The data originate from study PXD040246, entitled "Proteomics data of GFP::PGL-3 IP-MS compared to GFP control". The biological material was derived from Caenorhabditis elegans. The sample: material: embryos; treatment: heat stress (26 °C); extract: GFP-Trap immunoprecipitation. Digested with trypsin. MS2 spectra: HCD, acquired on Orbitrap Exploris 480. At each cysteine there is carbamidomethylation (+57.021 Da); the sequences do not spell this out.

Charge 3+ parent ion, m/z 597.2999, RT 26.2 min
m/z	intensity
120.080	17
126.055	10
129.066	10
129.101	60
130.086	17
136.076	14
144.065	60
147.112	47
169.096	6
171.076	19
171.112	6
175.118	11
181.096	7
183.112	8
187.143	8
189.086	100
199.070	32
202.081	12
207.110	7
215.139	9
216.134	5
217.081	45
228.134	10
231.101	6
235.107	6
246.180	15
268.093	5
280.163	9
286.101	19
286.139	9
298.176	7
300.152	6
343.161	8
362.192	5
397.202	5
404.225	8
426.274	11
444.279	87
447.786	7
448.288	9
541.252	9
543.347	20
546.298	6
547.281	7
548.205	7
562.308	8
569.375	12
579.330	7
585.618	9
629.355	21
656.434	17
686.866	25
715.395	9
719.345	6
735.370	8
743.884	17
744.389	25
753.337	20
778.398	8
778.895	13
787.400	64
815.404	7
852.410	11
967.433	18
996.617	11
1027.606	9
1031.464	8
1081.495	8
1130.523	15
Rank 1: DTSNDTEDQKLVPTVK
Confidence: 99%
PTMs: none
Molecular formula: C74H124N20O31
Share of listed intensity explained: 61%
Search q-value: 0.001
Measured neutral mass: 1788.878 Da
Order not fixed by the main ion series: D1-T2, T6-E7, D8-K10, P13-T14
Matched peaks:
ion	m/z
a2	189.086
y4	444.279
y14 2+	787.400
y1-H2O	129.101
y1	147.112
b2	217.081
b2-H2O	199.070
y13 2+ isotope	744.389
y12 2+	686.866
y11 2+	629.355
y5	543.347
b3-H2O	286.101
y6	656.434
y13 2+	743.884
y1-NH3	130.086
y2	246.180
y14-NH3 2+	778.895
int. SN	202.081
y4-H2O	426.274
int. VPT-H2O	280.163
y9	1027.606
y13-NH3 2+	735.370
y14-H2O 2+	778.398
int. VPT	298.176
y8-H2O 2+	447.786